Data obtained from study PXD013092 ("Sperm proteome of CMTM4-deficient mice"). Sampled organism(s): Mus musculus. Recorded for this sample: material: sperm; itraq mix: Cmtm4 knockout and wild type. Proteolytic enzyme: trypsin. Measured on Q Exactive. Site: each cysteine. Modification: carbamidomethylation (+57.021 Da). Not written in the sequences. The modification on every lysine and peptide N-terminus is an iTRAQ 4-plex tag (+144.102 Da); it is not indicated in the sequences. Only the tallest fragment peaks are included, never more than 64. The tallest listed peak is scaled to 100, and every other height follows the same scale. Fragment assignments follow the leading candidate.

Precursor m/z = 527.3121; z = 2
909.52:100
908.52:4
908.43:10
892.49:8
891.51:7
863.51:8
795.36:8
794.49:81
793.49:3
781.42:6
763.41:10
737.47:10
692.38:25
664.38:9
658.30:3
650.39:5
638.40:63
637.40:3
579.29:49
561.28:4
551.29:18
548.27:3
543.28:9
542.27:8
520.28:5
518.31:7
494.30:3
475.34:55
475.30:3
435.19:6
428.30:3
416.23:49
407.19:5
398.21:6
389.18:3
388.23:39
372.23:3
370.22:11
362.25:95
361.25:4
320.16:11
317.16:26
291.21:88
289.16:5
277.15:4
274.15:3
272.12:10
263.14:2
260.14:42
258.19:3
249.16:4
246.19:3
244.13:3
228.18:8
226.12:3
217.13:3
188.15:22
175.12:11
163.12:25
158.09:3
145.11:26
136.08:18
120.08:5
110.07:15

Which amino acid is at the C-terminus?
The residue is lysine (K).

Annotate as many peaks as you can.
136.08: imm(Y)
145.11: tag ion
249.16: int. YL-28
260.14: b1
263.14: int. VY
277.15: int. YL
289.16: a2
291.21: y1
317.16: b2
320.16: int. GVY
362.25: y2
388.23: a3
398.21: b3-18
416.23: b3
475.34: y3
518.31: precursor-18^2
551.29: a4
561.28: b4-18
579.29: b4
638.40: y4
664.38: a5
692.38: b5
737.47: y5
763.41: b6
794.49: y6

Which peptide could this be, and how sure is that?
* N[Deamidated]GVYLAK [almost certain]

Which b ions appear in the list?
b1, b2, b3, b4, b5 and b6.

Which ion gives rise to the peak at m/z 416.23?
The signal at m/z 416.23 is annotated b3: the first 3 residues (NGV), charge 1+.